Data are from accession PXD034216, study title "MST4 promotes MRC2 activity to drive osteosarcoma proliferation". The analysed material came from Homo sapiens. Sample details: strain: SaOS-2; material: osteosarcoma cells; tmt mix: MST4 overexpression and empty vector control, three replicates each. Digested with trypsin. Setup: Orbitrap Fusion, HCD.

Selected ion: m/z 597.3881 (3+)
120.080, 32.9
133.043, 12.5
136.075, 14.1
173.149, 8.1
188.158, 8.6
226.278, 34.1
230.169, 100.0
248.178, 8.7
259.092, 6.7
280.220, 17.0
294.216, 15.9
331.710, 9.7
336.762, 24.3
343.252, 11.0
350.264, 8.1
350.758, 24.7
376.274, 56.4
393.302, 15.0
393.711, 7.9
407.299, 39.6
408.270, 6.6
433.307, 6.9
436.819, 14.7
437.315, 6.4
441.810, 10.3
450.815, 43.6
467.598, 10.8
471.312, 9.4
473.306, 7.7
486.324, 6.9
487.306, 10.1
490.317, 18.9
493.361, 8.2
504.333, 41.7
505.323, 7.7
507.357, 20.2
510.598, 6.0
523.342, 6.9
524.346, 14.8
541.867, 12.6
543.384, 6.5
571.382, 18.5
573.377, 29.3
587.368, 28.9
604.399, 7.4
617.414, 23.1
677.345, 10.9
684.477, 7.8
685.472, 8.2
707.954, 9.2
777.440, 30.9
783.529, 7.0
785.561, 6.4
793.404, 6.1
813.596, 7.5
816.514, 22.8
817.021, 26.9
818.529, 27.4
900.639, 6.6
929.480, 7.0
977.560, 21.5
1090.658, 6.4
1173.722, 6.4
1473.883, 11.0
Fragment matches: y1 +K[TMT6plex] (376.274), y2 +Q (504.333), y3 +L (617.414), y4 +C[Carbamidomethyl] (777.440), y6 +SL (977.560), y7 +L (1090.658), b1++ +[TMT6plex]-K[TMT6plex] (294.216), b2++ +L (350.758), b3 +L (813.596), b3++ (407.299), b4++ +S (450.815), b5++ +L (507.357), b6 +C[Carbamidomethyl] (1173.722), b6++ (587.368), y2-H2O (486.324), y2-NH3 (487.306), b4-H2O++ (441.810), C(cam) immonium (133.043), intact tag (230.169)
Top hit: [TMT6plex]-K[TMT6plex]LLSLC[Carbamidomethyl]LQK[TMT6plex] (high)
Modified residues: a TMT 6/10/11-plex tag on the N-terminus, a TMT 6/10/11-plex tag on K1, carbamidomethylation on C6 and a TMT 6/10/11-plex tag on K9 | Molecular formula: C73[13C]12H151N16[15N]3O19S | Calculated mass: 1789.1468 Da | Mass error: -2.4 ppm | Bond coverage: 8 of 8 | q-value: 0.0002 | Source protein: STE20/SPS1-related proline-alanine-rich protein kinase (STK39, Q9UEW8) | Position in protein: 312-320 | Taxon: Homo sapiens | Neutral mass: 1789.142 Da